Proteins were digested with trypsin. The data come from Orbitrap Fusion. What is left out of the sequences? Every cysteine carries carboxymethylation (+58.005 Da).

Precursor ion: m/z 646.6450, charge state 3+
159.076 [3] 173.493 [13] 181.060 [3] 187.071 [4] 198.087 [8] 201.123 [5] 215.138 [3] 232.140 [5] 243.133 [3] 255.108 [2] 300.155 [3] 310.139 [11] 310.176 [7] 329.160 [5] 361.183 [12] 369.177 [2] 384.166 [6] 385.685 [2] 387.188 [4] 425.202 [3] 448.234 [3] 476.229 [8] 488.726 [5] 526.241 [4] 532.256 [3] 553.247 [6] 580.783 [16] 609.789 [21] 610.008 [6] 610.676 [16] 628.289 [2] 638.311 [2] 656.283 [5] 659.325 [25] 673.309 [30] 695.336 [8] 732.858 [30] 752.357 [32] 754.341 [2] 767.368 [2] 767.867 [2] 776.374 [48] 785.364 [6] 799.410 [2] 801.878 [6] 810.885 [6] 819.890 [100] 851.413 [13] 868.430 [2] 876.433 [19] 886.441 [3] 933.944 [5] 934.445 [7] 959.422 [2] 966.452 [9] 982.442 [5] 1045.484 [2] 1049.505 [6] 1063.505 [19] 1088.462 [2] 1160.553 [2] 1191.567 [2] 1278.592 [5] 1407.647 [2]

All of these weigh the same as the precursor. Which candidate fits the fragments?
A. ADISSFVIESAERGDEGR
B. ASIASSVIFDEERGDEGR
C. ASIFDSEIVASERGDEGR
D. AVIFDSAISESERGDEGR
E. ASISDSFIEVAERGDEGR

It is A, ADISSFVIESAERGDEGR.

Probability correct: 99%
Peaks accounted for:
159.076,a(2)
187.071,b(2)
201.123,int(IS)
215.138,int(IE-CO)
232.140,y(2)
243.133,int(IE)
300.155,b(3)
361.183,y(3)
369.177,b(4)-H2O
387.188,b(4)
488.726,y(9)++
553.247,y(10)++
609.789,y(11)++
659.325,y(12)++
732.858,y(13)++
767.368,y(14)-H2O++
767.867,y(14)-NH3++
776.374,y(14)++
810.885,y(15)-H2O++
819.890,y(15)++
876.433,y(16)++
933.944,y(17)++
934.445,y(17)++ isotope
959.422,y(9)-NH3
1088.462,y(10)-NH3